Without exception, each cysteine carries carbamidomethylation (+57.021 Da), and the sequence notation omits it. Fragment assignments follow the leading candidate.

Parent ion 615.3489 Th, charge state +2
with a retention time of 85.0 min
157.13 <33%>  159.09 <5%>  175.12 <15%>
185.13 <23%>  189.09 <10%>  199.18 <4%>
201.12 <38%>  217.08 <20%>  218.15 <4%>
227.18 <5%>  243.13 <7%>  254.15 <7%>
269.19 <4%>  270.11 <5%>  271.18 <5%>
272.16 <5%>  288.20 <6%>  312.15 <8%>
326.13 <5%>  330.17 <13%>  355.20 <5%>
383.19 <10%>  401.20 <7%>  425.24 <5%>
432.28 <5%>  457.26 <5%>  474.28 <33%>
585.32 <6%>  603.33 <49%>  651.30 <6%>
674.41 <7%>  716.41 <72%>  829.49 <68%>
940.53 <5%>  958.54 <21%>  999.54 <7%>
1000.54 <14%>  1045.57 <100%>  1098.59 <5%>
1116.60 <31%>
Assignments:
- 157.13: a2
- 159.09: W immonium
- 175.12: y1
- 185.13: b2
- 189.09: SE-CO internal
- 199.18: LL-CO internal
- 217.08: SE internal
- 227.18: LL internal
- 243.13: EL internal
- 254.15: b3-H2O
- 271.18: y2-NH3
- 272.16: b3
- 288.20: y2
- 312.15: SEL-H2O internal
- 330.17: SEL internal
- 383.19: b4-H2O
- 401.20: b4
- 457.26: y3-NH3
- 474.28: y3
- 585.32: y4-H2O
- 603.33: y4
- 716.41: y5
- 829.49: y6
- 940.53: y7-H2O
- 958.54: y7
- 1045.57: y8
- 1098.59: y9-H2O
- 1116.60: y9
Proposed peptide: LASELLEWIR
Estimated confidence: 99%
Formula: C57H92N14O16
Backbone bonds with an ion: 9 of 9
Precursor neutral mass: 1228.683 Da
Order not shown by the fragments: none

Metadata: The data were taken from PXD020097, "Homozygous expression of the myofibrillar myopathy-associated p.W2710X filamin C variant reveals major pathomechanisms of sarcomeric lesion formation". Derived from Mus musculus. Sample conditions: material: soleus muscle fiber sarcoplasm, laser-microdissected; extract: tryptic digest. The protein sample was treated with trypsin for digestion. For these measurements the instrument was Q Exactive.